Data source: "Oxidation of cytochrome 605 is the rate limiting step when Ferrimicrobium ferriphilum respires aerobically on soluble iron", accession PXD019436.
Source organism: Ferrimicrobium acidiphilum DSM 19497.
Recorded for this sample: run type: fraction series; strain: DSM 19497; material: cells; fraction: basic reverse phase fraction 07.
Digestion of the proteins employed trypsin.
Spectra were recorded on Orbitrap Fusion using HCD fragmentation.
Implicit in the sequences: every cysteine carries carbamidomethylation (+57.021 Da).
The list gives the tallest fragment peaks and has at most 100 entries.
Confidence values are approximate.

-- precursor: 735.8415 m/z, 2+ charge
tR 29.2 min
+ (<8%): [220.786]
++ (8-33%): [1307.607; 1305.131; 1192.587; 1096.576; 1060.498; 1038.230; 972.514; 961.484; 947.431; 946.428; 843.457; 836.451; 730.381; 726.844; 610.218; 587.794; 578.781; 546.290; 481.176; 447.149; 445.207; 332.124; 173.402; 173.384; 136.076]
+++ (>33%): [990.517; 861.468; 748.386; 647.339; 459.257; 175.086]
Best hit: YDW(ox)ELTTSPSGAK
Match confidence: 0.90
Runners-up: none found
Mods: oxidation on W3
Molecular formula: C65H95N15O24
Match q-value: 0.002
From protein: Catalase-peroxidase (katG, A0A0D8FQQ1)
Position in protein: 331-343
Taxon: Ferrimicrobium acidiphilum
Neutral mass: 1469.668 Da
Order not shown by the fragments: P9-K13
Ion assignments:
136.076	Y immonium
332.124	int W(ox)E
445.207	int W(ox)EL
459.257	y5+
481.176	b3+
546.290	y6+
587.794	y11-H2O++
610.218	b4+
647.339	y7+
726.844	parent-H2O++
730.381	y8-H2O+
748.386	y8+
843.457	y9-H2O+
861.468	y9+
972.514	y10-H2O+
990.517	y10+
1192.587	y11+
1307.607	y12+